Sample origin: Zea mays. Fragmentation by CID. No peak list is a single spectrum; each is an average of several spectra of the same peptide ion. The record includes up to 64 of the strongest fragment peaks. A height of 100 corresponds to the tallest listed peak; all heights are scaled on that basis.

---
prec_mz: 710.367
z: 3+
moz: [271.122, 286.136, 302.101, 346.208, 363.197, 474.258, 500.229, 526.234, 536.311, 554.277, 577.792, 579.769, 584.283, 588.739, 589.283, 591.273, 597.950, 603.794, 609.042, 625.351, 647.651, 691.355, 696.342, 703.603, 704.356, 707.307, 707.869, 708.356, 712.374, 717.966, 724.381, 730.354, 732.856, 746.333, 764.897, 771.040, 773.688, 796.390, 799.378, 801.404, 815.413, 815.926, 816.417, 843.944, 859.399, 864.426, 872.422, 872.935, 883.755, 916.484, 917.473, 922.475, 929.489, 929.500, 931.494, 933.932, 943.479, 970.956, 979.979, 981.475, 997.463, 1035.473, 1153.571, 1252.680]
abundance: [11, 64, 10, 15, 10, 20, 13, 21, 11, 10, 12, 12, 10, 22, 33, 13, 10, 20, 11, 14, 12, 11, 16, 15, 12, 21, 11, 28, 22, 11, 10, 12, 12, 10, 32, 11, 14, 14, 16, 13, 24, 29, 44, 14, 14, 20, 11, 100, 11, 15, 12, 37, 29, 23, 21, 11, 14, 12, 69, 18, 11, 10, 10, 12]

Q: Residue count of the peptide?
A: 19 residues.

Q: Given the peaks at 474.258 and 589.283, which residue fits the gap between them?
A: The observed gap, 115.025, agrees with the residue mass of asparagine (N) with deamidation, 115.027.

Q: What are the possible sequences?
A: GLDVDTLYVSHIQVN[Deamidated]QAQK - 0.95

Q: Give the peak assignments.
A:
286.136 b3
346.208 y3
474.258 y4
500.229 b5
589.283 y5
691.355 y18+++
696.342 b7-H2O
704.356 precursor-H2O+++
708.356 y12++
712.374 b13-H2O++
764.897 y13++
799.378 y7-NH3
815.413 y14++
815.926 y14++ isotope
816.417 y7
859.399 b8-H2O
864.426 y15-NH3++
872.935 y15++
922.475 y16++
929.500 y8
970.956 y17-H2O++
979.979 y17++
1153.571 y10
1252.680 y11